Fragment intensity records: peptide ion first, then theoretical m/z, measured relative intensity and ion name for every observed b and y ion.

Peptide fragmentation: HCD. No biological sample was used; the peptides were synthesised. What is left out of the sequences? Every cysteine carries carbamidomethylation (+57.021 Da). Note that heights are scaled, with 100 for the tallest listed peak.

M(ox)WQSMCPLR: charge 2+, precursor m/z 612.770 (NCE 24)
MZ=175.119; y=14; id=y1
MZ=334.122; y=61; id=b2
MZ=385.256; y=45; id=y3
MZ=462.181; y=34; id=b3
MZ=539.252; y=2; id=y8²⁺
MZ=545.286; y=36; id=y4
MZ=549.213; y=11; id=b4
MZ=676.327; y=24; id=y5
MZ=680.253; y=3; id=b5
MZ=763.359; y=100; id=y6
MZ=840.284; y=7; id=b6
MZ=891.418; y=96; id=y7
MZ=1050.421; y=3; id=b8
MZ=1077.497; y=18; id=y8

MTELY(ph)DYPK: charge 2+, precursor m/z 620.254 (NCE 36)
MZ=147.113; y=37; id=y1
MZ=233.095; y=18; id=b2
MZ=244.166; y=100; id=y2
MZ=362.138; y=4; id=b3
MZ=407.229; y=48; id=y3
MZ=439.688; y=8; id=y6²⁺
MZ=522.256; y=12; id=y4
MZ=718.252; y=3; id=b5
MZ=765.286; y=45; id=y5
MZ=878.370; y=39; id=y6
MZ=1007.412; y=5; id=y7
MZ=1108.460; y=23; id=y8

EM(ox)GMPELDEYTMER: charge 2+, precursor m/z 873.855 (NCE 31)
MZ=175.119; y=7; id=y1
MZ=277.085; y=6; id=b2
MZ=304.162; y=2; id=y2
MZ=334.107; y=23; id=b3
MZ=435.202; y=2; id=y3
MZ=465.147; y=3; id=b4
MZ=536.250; y=3; id=y4
MZ=641.785; y=10; id=y10²⁺
MZ=699.313; y=6; id=y5
MZ=828.356; y=13; id=y6
MZ=943.383; y=13; id=y7
MZ=1056.467; y=17; id=y8
MZ=1185.509; y=7; id=y9
MZ=1282.562; y=100; id=y10
MZ=1413.603; y=3; id=y11
MZ=1470.624; y=11; id=y12

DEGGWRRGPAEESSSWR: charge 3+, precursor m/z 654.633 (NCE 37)
MZ=175.119; y=100; id=y1
MZ=245.077; y=43; id=b2
MZ=302.098; y=10; id=b3
MZ=359.120; y=6; id=b4
MZ=361.198; y=13; id=y2
MZ=429.204; y=11; id=b7²⁺
MZ=448.230; y=14; id=y3
MZ=457.715; y=5; id=b8²⁺
MZ=524.738; y=6; id=y9²⁺
MZ=535.262; y=30; id=y4
MZ=541.760; y=3; id=b10²⁺
MZ=606.281; y=19; id=b11²⁺
MZ=622.294; y=67; id=y5
MZ=631.300; y=16; id=y11²⁺
MZ=670.803; y=19; id=b12²⁺
MZ=709.350; y=3; id=y12²⁺
MZ=714.319; y=10; id=b13²⁺
MZ=751.337; y=49; id=y6
MZ=757.835; y=11; id=b14²⁺
MZ=801.351; y=27; id=b15²⁺
MZ=857.401; y=3; id=b7
MZ=859.411; y=2; id=y15²⁺
MZ=880.380; y=44; id=y7
MZ=894.390; y=6; id=b16²⁺
MZ=951.417; y=17; id=y8
MZ=1048.469; y=11; id=y9
MZ=1105.491; y=13; id=y10

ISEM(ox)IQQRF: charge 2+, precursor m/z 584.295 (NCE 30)
MZ=166.086; y=3; id=y1
MZ=201.123; y=32; id=b2
MZ=322.187; y=33; id=y2
MZ=330.166; y=10; id=b3
MZ=346.198; y=3; id=y5²⁺
MZ=419.716; y=14; id=y6²⁺
MZ=450.246; y=52; id=y3
MZ=477.201; y=33; id=b4
MZ=484.237; y=9; id=y7²⁺
MZ=501.755; y=8; id=b8²⁺
MZ=527.753; y=19; id=y8²⁺
MZ=578.305; y=100; id=y4
MZ=590.285; y=6; id=b5
MZ=691.389; y=64; id=y5
MZ=718.344; y=3; id=b6
MZ=838.424; y=41; id=y6
MZ=846.403; y=2; id=b7
MZ=967.467; y=39; id=y7
MZ=1054.499; y=77; id=y8

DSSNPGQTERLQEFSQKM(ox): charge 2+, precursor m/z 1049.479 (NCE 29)
MZ=294.148; y=50; id=y2
MZ=509.239; y=38; id=y4
MZ=656.307; y=25; id=y5
MZ=847.912; y=100; id=y14²⁺
MZ=904.933; y=12; id=y15²⁺
MZ=966.956; y=12; id=b17²⁺
MZ=991.965; y=75; id=y17²⁺
MZ=1313.608; y=12; id=b12

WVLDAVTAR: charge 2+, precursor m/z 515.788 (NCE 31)
MZ=175.119; y=5; id=y1
MZ=246.156; y=2; id=y2
MZ=286.155; y=27; id=b2
MZ=347.204; y=7; id=y3
MZ=399.239; y=2; id=b3
MZ=446.272; y=10; id=y4
MZ=517.309; y=23; id=y5
MZ=632.336; y=29; id=y6
MZ=745.420; y=100; id=y7
MZ=844.489; y=18; id=y8